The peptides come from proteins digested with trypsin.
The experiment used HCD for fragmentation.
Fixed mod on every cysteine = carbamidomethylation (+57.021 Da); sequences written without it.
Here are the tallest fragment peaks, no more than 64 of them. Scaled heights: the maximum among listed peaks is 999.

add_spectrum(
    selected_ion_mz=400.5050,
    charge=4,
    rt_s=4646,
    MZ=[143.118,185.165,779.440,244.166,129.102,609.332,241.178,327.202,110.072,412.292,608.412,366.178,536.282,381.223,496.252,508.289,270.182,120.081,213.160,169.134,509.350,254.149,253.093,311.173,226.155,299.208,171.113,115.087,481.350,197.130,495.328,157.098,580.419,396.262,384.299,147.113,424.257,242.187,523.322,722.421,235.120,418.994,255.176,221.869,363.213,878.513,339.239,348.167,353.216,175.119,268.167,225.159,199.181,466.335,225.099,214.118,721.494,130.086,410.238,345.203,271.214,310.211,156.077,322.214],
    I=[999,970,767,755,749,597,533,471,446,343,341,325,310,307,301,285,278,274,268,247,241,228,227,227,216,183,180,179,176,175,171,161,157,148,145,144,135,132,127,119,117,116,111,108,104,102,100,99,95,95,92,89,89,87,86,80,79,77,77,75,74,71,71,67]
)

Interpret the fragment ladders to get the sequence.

Precursor (4+) at m/z 400.5050: neutral mass 1597.991 Da.

From the C-terminus, the y series, with water plus one proton (19.018) as its origin:
y1 147.113: +128.095 = K
y2 244.166: +97.053 = P
y3 381.223: +137.057 = H
y4 496.252: +115.029 = D
y5 609.332: +113.080 = L/I
y6 722.421: +113.089 = L/I
y7 779.440: +57.019 = G
y8 878.513: +99.073 = V
What remains between the final y ion and the whole peptide (MH+)? 720.49 = residues left unassigned

Reading the b ions from the N-terminus, with a proton (1.007) as the start:
b2 242.187: +241.180 = a gap (could be K + L/I, in either order)
b3 299.208: +57.021 = G
b4 412.292: +113.084 = L/I
b5 509.350: +97.058 = P
b6 608.412: +99.062 = V
b7 721.494: +113.082 = L/I

These steps get as far as (241.180 Da)GLPVLVGLLDHPK, leaving the gaps open. L = Leu or Ile.

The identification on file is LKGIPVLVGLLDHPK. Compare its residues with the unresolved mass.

LK weighs 241.179, for the gap of 241.180.
Its calculated mass is 1597.992 Da, and the precursor gives 1597.991.

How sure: very strong
Peak identities:
147.113  y1
244.166  y2
381.223  y3
496.252  y4
609.332  y5
722.421  y6
779.440  y7
878.513  y8
242.187  b2
299.208  b3
412.292  b4
509.350  b5
255.176  b5(2+)
608.412  b6
721.494  b7
129.102  y1-H2O
130.086  y1-NH3
226.155  y2-H2O
363.213  y3-H2O
225.159  b2-NH3
271.214  a3
384.299  a4
481.350  a5
580.419  a6
268.167  internal GIP
270.182  internal LVG
310.211  internal IPV
366.178  internal LDH
396.262  internal KGIP
110.072  imm. H